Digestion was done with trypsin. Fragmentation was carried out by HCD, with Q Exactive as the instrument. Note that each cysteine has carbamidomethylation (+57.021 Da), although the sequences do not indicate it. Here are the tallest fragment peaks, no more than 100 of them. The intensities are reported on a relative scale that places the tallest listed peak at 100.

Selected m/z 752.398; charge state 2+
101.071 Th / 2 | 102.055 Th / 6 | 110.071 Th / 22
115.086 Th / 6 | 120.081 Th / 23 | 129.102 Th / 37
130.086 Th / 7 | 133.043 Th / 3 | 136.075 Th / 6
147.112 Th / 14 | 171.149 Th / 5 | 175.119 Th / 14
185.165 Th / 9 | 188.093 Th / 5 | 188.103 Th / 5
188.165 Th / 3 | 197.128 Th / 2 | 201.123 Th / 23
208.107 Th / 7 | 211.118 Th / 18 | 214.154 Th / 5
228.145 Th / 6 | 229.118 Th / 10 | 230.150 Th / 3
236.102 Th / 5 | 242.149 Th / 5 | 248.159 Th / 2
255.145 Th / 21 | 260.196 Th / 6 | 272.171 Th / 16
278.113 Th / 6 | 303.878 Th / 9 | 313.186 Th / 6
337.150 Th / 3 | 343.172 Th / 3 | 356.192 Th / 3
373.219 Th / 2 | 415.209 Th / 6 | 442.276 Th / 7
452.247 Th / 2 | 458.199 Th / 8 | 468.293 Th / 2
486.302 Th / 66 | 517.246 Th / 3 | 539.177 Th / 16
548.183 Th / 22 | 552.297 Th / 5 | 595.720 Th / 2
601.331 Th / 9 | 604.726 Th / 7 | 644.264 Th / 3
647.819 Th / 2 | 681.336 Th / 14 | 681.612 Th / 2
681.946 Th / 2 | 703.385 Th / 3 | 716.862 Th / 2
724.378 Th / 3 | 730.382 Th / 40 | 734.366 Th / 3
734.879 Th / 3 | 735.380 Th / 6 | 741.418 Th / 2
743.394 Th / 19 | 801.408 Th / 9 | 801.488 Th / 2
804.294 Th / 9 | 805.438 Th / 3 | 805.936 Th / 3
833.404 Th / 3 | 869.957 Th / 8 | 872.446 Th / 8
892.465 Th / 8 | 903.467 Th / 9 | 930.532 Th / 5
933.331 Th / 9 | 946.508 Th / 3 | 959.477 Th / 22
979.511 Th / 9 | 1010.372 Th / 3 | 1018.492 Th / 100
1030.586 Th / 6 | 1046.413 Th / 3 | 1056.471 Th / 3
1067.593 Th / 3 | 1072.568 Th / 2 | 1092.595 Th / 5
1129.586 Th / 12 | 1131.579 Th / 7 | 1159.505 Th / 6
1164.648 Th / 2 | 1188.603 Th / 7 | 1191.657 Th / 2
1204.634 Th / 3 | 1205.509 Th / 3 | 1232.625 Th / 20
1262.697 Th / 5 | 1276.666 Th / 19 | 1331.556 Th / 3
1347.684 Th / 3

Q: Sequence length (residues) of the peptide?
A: It contains 14 residues.

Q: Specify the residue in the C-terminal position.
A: Residue: arginine (R).

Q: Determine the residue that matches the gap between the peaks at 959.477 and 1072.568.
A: A residue mass of 113.084, that of leucine or isoleucine (L/I), matches the observed gap of 113.091.

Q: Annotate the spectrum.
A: 175.119 (y1 +R) | 272.171 (y2 +P) | 373.219 (y3 +T) | 486.302 (y4 +I) | 601.331 (y5 +D) | 801.408 (y7 +AE) | 872.446 (y8 +A) | 959.477 (y9 +S) | 1072.568 (y10 +L) | 1129.586 (y11 +G) | 228.145 (b2 +AR) | 703.385 (b7) | 903.467 (b9 +AE) | 1018.492 (b10 +D) | 1131.579 (b11 +I) | 1232.625 (b12 +T) | 255.145 (y2-NH3) | 356.192 (y3-NH3) | 468.293 (y4-H2O) | 211.118 (b2-NH3) | 415.209 (b4-NH3) | 1204.634 (a12) | 743.394 (precursor-H2O²⁺) | 201.123 (int(LS)) | 229.118 (int(DI)) | 102.055 (Imm-E) | 120.081 (Imm-F)

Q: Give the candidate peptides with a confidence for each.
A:
1. ARFGLSAAEDITPR, 99%

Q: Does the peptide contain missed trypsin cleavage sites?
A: Yes: after R2 (1 in all).

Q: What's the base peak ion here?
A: For m/z 1018.492, the assignment is b10: the first 10 residues (ARFGLSAAED), charge 1+.